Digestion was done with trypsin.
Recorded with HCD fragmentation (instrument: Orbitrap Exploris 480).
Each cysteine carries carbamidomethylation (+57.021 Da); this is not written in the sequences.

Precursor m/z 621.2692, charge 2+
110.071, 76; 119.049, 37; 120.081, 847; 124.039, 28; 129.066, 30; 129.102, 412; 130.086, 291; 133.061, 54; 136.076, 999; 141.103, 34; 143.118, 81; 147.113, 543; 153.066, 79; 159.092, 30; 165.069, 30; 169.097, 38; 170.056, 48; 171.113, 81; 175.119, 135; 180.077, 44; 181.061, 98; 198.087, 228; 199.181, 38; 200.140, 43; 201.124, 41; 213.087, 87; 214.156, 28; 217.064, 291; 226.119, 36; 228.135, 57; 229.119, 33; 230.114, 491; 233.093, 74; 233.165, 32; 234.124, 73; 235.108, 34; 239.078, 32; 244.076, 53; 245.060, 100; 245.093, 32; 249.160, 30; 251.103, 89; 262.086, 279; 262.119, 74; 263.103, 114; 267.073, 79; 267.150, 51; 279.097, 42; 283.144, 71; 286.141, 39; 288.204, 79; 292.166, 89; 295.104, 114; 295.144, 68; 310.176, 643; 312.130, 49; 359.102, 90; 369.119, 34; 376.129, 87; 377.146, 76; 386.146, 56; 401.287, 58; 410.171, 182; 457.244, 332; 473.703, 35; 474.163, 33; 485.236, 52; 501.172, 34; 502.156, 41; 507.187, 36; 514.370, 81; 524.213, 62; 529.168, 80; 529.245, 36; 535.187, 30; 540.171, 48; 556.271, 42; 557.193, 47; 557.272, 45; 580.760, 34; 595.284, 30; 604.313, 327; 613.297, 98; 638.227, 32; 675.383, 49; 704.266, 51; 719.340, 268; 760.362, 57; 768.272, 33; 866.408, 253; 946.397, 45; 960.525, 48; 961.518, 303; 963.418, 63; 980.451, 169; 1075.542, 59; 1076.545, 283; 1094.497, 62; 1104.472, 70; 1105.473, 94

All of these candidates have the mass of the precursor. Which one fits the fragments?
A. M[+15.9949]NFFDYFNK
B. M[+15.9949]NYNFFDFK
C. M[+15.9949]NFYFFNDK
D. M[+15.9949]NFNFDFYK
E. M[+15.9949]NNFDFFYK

Selected: E, M[+15.9949]NNFDFFYK. Number of matched b and y ions: 4 for A, 5 for B, 4 for C, 7 for D and 11 for E.

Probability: 99%
Peak assignments:
- immonium F, 120.081
- y1-18, 129.102
- y1-17, 130.086
- immonium Y, 136.076
- y1, 147.113
- b2-64, 198.087
- int. NF-28, 234.124
- int. FD-28, 235.108
- b2-18, 244.076
- b2-17, 245.060
- b2, 262.086
- int. NF, 262.119
- int. FD, 263.103
- int. FF-28, 267.150
- y2-18, 292.166
- int. FF, 295.144
- y2, 310.176
- b3-64, 312.130
- b3-17, 359.102
- b3, 376.129
- int. NFD, 377.146
- int. FDF, 410.171
- y3, 457.244
- int. NFDF, 524.213
- y4, 604.313
- b5, 638.227
- y5, 719.340
- b6-17, 768.272
- y6, 866.408
- y7-17, 963.418
- y7, 980.451
- y8, 1094.497